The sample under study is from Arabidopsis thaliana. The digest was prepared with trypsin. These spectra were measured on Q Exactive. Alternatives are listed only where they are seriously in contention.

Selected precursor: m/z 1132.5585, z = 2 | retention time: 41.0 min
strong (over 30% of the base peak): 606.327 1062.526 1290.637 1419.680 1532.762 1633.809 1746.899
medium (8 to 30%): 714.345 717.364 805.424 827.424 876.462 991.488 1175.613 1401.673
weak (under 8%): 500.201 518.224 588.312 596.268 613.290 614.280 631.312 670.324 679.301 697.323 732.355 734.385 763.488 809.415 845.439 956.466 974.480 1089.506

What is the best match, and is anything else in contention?
- TSNSQLTLEDIADAAQPSGAFK: 99%

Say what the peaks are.
| m/z | ion |
|---|---|
| 518.224 | b5 |
| 588.312 | y12++ |
| 606.327 | y6 |
| 614.280 | b6-NH3 |
| 631.312 | b6 |
| 714.345 | b7-H2O |
| 717.364 | y7-NH3 |
| 732.355 | b7 |
| 734.385 | y7 |
| 805.424 | y8 |
| 827.424 | b8-H2O |
| 845.439 | b8 |
| 876.462 | y9 |
| 956.466 | b9-H2O |
| 974.480 | b9 |
| 991.488 | y10 |
| 1062.526 | y11 |
| 1089.506 | b10 |
| 1175.613 | y12 |
| 1290.637 | y13 |
| 1401.673 | y14-H2O |
| 1419.680 | y14 |
| 1532.762 | y15 |
| 1633.809 | y16 |
| 1746.899 | y17 |